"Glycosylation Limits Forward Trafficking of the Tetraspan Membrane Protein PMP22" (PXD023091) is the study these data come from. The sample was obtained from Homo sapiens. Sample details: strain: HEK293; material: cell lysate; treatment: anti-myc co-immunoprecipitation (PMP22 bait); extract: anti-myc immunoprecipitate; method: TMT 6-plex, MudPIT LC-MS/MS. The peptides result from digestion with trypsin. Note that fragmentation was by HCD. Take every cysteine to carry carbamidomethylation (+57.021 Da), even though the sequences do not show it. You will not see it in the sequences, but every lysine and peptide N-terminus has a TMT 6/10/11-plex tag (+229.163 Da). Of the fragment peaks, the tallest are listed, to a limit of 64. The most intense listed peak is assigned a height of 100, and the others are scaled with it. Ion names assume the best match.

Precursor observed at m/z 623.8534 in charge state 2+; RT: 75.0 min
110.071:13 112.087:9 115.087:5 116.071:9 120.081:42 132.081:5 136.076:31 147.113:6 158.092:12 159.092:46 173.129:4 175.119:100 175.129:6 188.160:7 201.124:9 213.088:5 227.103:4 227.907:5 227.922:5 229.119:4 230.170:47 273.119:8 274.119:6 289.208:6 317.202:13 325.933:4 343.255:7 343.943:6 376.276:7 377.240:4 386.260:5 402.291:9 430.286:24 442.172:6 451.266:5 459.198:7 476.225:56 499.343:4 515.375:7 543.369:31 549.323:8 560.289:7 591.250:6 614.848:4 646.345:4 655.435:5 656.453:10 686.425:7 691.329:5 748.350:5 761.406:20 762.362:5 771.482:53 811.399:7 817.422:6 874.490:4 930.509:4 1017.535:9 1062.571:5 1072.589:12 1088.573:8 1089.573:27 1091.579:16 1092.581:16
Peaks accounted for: 175.119 y1, 476.225 y3, 591.250 y4, 817.422 y6, 930.509 y7, 317.202 b1, 430.286 b2, 543.369 b3, 656.453 b4, 771.482 b5, 1072.589 b7, 158.092 y1-NH3, 273.119 y2-NH3, 459.198 y3-NH3, 289.208 a1, 402.291 a2, 515.375 a3, 614.848 p-H2O++, 201.124 int. LD-CO, 229.119 int. LD, 112.087 imm(R-NH3), 159.092 imm(W), 230.170 intact tag
Match: SLLLDWDR
Conf.: 0.99
Elemental formula: C54[13C]4H92N13[15N]O16 | Mass error: +0.2 ppm | Cleavages seen: 6 of 7 | Protein match: DNA topoisomerase 3-beta-1 (TOP3B, O95985) | Position in protein: 254-261 | Organism: Homo sapiens